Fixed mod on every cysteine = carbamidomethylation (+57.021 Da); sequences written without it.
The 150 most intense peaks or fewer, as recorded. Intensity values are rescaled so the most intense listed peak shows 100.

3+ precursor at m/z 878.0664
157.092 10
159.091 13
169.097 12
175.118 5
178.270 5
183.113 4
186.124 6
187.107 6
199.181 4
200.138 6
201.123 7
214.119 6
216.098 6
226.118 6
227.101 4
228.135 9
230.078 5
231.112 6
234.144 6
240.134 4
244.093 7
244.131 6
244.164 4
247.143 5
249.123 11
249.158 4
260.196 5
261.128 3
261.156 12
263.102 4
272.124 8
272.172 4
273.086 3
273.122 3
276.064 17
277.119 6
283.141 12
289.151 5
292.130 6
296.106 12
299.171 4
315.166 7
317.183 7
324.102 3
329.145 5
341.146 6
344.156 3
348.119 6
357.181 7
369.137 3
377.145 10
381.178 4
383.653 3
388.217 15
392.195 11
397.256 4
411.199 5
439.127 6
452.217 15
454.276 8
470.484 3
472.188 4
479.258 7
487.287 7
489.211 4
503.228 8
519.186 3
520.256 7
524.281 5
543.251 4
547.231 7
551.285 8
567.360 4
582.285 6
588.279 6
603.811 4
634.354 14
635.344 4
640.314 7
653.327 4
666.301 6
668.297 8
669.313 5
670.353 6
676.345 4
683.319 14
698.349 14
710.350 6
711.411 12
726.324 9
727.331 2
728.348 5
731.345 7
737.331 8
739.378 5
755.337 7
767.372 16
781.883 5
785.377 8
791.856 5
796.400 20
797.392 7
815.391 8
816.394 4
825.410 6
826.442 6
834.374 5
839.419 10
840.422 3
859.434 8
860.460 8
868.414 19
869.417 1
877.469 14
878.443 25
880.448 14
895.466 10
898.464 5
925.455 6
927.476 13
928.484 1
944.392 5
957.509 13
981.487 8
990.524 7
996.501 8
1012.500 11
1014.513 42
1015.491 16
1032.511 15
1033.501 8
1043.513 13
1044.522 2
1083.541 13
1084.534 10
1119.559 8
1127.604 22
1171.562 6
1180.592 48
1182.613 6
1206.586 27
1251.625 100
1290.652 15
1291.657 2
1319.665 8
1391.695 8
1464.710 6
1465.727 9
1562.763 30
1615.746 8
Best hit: GVDCYFDNVGGEISSHVLYQMNK [secure, 99%]
Formula: C114H170N30O38S2
Calculated mass: 2631.1734 Da
Matched intensity: 17%
Cleavages seen: 12 of 22
From protein: Prostaglandin reductase 1 (g.15694, A0A1B6H016)
Observed mass: 2631.177 Da
Labelled peaks: y14+ 1562.763; y10+ 1206.586; y6+ 796.400; y8-NH3+ 1015.491; y8+ 1032.511; y5+ 683.319; y2+ 261.156; y3+ 392.195; y7+ 895.466; y9+ 1119.559; y11+ 1319.665; y4-NH3+ 503.228; b3+ 272.124; y9-H2O++ 551.285; y4+ 520.256; a3+ 244.131; y5-NH3+ 666.301; y14++ 781.883
Probable second peptide in the scan: WSTNVYSQGAFTYISTDSGLGHIK (3+, m/z 878.09): y2+ 260.196; y3+ 397.256; y4+ 454.276; b4+ 489.211; y5+ 567.360; b5+ 588.279; y7+ 711.411; y8+ 826.442; y10+ 1014.513; y11+ 1127.604

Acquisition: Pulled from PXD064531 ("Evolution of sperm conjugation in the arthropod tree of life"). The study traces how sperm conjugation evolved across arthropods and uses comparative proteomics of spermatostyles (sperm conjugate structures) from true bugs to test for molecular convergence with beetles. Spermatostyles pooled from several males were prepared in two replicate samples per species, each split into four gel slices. Experimental condition: organism: Cuerna striata; material: spermatostyles (pooled from several males); extract: SDS-PAGE gel slice, in-gel tryptic digest; fraction: gel slice 4. Proteolytic enzyme: trypsin. The instrument in this experiment was Orbitrap Fusion Lumos.